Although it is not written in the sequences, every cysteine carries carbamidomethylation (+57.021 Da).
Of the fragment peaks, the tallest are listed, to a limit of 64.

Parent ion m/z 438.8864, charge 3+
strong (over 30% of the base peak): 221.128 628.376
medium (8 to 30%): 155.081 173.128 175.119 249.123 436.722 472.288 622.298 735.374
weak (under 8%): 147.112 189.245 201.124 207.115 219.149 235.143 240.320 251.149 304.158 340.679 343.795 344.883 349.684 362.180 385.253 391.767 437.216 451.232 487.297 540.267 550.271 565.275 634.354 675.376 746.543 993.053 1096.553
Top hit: EAEIHLGNFER (0.99)
PTMs: none | Chemical formula: C57H87N17O19 | Monoisotopic mass: 1313.6364 Da | Precursor error: +0.7 ppm | Bonds covered: 7 of 10 | Protein match: Protein Scribble homolog let-413 (let-413, O61967) | Position in protein: 462-472 | Organism: Caenorhabditis elegans | Neutral mass: 1313.637 Da
Peak labels: y1 = 175.119; y2 = 304.158; y3 = 451.232; y4 = 565.275; y5 = 622.298; y6 = 735.374; y7^2+ = 436.722; y9-H2O = 1096.553

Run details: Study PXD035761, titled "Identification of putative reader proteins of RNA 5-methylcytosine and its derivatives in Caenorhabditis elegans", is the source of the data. In terms of species, the sample is from Caenorhabditis elegans. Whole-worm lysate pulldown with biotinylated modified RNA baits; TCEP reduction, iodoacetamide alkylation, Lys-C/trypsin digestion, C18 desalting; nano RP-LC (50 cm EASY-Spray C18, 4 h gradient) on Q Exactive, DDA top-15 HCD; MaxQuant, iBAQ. Sample details: material: whole worm lysate, RNA bait pulldown; time: gravid adult; medium: NGM plates with E. coli HB101. Proteins were proteolysed with trypsin. Source instrument: Q Exactive. Fragment peaks have been charge-reduced to 1+ wherever their charge could be determined.